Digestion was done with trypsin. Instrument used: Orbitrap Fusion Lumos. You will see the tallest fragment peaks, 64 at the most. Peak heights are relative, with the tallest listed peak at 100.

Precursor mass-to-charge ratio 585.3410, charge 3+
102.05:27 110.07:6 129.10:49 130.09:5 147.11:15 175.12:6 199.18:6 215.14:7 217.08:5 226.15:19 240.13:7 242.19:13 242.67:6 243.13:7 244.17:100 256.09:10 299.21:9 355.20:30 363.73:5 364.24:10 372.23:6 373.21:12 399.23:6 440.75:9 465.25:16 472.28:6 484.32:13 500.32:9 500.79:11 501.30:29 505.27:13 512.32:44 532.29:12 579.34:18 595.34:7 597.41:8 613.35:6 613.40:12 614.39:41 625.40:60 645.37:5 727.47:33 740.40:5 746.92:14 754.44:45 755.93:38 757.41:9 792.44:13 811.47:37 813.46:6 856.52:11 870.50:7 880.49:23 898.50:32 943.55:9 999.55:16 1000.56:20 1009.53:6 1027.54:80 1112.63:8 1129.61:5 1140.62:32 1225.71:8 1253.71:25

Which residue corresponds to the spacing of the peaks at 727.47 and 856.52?
The separation is 129.05, consistent with glutamate (E) at residue mass 129.04.

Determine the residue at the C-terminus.
The residue is lysine (K).

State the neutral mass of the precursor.
(m/z − 1.00728) × 3 = 1753.001 Da.

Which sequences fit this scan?
IRELLEGSELIKQ(+0.98)PK
Confidence in the match: 0.98

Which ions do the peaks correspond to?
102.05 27 immonium E
110.07 6 n/a
129.10 49 y1-H2O
130.09 5 y1-NH3
147.11 15 y1
175.12 6 n/a
199.18 6 n/a
215.14 7 int(EL-CO)
217.08 5 int(SE)
226.15 19 y2-H2O
240.13 7 n/a
242.19 13 int(IK)
242.67 6 n/a
243.13 7 int(EL)
244.17 100 y2
256.09 10 n/a
299.21 9 n/a
355.20 30 y3-H2O
363.73 5 n/a
364.24 10 y6++
372.23 6 n/a
373.21 12 y3
399.23 6 b3
440.75 9 b8-H2O++
465.25 16 n/a
472.28 6 y8++
484.32 13 int(ELIK)
500.32 9 n/a
500.79 11 y9++
501.30 29 y4
505.27 13 b9-H2O++
512.32 44 b4
532.29 12 n/a
579.34 18 p-H2O+++
595.34 7 n/a
597.41 8 a5
613.35 6 n/a
613.40 12 n/a
614.39 41 y5
625.40 60 b5
645.37 5 n/a
727.47 33 y6
740.40 5 n/a
746.92 14 b13-H2O++
754.44 45 b6
755.93 38 b13++
757.41 9 n/a
792.44 13 n/a
811.47 37 b7
813.46 6 n/a
856.52 11 y7
870.50 7 a8
880.49 23 b8-H2O
898.50 32 b8
943.55 9 y8
999.55 16 a9
1000.56 20 y9
1009.53 6 b9-H2O
1027.54 80 b9
1112.63 8 a10
1129.61 5 y10
1140.62 32 b10
1225.71 8 a11
1253.71 25 b11

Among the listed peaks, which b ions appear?
b3, b4, b5, b6, b7, b8, b9, b10, b11 and b13.

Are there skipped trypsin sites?
Missed cleavages: 2; C-terminal to R2 and K12.

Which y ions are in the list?
y1, y2, y3, y4, y5, y6, y7, y8, y9 and y10.